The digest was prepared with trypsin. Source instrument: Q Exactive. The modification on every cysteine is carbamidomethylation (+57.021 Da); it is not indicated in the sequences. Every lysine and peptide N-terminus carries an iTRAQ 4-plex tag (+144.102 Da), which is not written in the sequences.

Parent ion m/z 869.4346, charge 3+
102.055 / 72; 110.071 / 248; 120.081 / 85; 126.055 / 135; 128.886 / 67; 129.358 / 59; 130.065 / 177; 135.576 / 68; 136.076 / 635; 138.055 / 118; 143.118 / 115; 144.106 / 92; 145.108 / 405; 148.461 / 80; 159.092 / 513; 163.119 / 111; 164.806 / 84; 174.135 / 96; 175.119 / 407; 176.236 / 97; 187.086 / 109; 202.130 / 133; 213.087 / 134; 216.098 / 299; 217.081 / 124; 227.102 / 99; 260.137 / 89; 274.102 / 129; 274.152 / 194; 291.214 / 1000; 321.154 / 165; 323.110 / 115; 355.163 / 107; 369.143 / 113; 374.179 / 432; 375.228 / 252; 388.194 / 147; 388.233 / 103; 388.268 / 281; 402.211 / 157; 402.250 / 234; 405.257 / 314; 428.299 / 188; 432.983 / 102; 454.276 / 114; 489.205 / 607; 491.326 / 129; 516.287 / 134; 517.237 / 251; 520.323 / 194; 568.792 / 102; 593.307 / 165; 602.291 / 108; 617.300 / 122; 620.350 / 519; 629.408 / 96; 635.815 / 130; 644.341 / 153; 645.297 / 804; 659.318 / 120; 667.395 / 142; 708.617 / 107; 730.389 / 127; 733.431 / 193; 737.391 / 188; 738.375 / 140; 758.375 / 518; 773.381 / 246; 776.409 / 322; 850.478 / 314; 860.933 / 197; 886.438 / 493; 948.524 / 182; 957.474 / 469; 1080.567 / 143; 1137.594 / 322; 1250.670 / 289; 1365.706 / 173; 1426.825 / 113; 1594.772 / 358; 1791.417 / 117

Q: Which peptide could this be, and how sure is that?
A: DQEQLQAWESEGLSQISQNK - 0.99

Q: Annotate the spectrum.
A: immonium E at 102.06, intact tag at 145.11, immonium W at 159.09, b1+ at 260.14, internal SEG at 274.10, y1+ at 291.21, b2+ at 388.19, y2-NH3+ at 388.23, y2+ at 405.26, y3-NH3+ at 516.29, b3+ at 517.24, a4+ at 617.30, y4+ at 620.35, b4+ at 645.30, a5+ at 730.39, y5+ at 733.43, b5+ at 758.38, y14++ at 860.93, b6+ at 886.44, y7+ at 948.52, b7+ at 957.47

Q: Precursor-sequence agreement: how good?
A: The computed m/z is 869.4361; the error is therefore -1.7 ppm.

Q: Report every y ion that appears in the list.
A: y1, y2, y4, y5, y7 and y14.

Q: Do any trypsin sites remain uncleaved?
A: No, none.